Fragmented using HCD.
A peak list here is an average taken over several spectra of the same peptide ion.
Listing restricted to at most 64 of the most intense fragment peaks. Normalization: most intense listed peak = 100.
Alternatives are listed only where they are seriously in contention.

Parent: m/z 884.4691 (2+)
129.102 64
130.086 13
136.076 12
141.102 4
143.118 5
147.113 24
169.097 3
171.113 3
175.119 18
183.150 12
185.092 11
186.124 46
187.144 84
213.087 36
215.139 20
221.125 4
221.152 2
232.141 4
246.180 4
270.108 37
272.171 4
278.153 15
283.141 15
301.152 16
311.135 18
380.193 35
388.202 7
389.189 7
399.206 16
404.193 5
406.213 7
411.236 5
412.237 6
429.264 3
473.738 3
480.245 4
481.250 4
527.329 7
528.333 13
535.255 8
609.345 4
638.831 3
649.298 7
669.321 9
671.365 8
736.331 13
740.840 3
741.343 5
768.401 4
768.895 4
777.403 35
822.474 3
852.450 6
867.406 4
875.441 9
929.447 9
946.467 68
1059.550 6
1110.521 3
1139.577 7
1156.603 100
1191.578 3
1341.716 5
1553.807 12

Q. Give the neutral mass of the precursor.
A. 1766.924 Da. Working: subtract the proton mass 1.00728 from the m/z, then multiply by 2.

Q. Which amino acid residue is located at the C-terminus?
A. Lysine, K.

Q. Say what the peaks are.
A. 129.102: y1-H2O | 130.086: y1-NH3 | 147.113: y1 | 185.092: internal-PD-CO | 186.124: internal-GK | 187.144: a2 | 213.087: internal-PD | 215.139: b2 | 270.108: internal-PDG | 278.153: y2 | 301.152: internal-DGK | 388.202: y3-H2O | 389.189: y3-NH3 | 406.213: y3 | 473.738: y8++ | 535.255: y4 | 649.298: y5 | 669.321: internal-PLSNEQ | 671.365: y12++ | 736.331: y6 | 768.401: y14-H2O++ | 768.895: y14-NH3++ | 777.403: y14++ | 822.474: b8 | 929.447: y8-NH3 | 946.467: y8 | 1059.550: y9 | 1139.577: y10-NH3 | 1156.603: y10 | 1341.716: y12 | 1553.807: y14

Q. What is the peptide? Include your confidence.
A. TLPDGKPLPLSNEQMK - 0.99